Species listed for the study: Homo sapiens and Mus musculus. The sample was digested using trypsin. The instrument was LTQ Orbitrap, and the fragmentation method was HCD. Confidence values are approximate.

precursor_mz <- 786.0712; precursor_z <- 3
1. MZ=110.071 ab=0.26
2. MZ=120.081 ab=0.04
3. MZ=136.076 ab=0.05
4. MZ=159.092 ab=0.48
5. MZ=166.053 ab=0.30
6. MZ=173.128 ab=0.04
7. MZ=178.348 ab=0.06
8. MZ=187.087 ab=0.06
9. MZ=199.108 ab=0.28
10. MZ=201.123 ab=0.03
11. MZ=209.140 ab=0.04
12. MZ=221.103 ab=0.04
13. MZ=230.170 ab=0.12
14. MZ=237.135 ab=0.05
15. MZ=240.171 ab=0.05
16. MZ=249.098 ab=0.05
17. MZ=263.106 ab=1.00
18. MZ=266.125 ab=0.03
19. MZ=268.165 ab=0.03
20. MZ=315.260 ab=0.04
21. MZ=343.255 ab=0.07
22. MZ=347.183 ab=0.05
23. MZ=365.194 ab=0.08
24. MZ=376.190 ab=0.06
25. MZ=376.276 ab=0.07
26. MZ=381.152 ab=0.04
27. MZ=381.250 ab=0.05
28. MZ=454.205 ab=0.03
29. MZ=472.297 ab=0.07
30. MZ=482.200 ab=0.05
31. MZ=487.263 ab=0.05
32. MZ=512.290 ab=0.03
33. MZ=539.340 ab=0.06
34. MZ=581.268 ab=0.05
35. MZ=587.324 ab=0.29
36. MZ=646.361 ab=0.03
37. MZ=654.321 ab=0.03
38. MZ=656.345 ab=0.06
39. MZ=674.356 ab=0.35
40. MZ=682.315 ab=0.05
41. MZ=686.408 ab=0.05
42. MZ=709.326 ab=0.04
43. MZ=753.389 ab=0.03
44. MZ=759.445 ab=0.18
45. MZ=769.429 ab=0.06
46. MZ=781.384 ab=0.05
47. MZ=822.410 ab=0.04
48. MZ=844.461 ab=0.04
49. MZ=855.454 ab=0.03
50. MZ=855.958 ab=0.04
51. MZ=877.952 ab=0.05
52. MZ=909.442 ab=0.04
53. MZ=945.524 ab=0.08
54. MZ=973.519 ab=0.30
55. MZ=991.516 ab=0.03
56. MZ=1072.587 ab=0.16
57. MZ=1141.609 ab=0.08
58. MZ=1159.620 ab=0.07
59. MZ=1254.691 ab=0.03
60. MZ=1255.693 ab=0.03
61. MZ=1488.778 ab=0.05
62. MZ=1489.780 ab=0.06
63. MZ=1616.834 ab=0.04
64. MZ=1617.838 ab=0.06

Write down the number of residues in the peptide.
Residues: 18.

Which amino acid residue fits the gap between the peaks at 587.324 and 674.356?
Difference 87.032, in line with serine (S) (residue mass 87.032).

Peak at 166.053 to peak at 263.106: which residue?
It works out to 97.053, which fits proline (P) (residue mass 97.053).

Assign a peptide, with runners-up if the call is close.
(tmt)-LEDSLWVSLTDQHVQLPM(ox) [98%]

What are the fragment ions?
263.106: y2 | 159.092: immonium W | 674.356: b4 | 973.519: b6 | 166.053: y1 | 587.324: b3 | 199.108: y2-CH4SO | 110.071: immonium H | 1072.587: b7 | 230.170: tag ion | 945.524: a6 | 1141.609: b8-H2O | 365.194: QHV internal | 1159.620: b8 | 472.297: b2 | 343.255: b1 | 1617.838: b12 isotope | 376.190: y3 | 769.429: b5-H2O | 1489.780: b11 isotope | 656.345: b4-H2O | 237.135: HV internal | 1488.778: b11 | 482.200: TDQH internal | 1616.834: b12 | 209.140: HV-CO internal | 315.260: a1 | 381.152: DQH internal | 173.128: SL-CO internal | 646.361: a4 | 266.125: QH internal | 1255.693: b9-H2O isotope | 1254.691: b9-H2O | 201.123: SL internal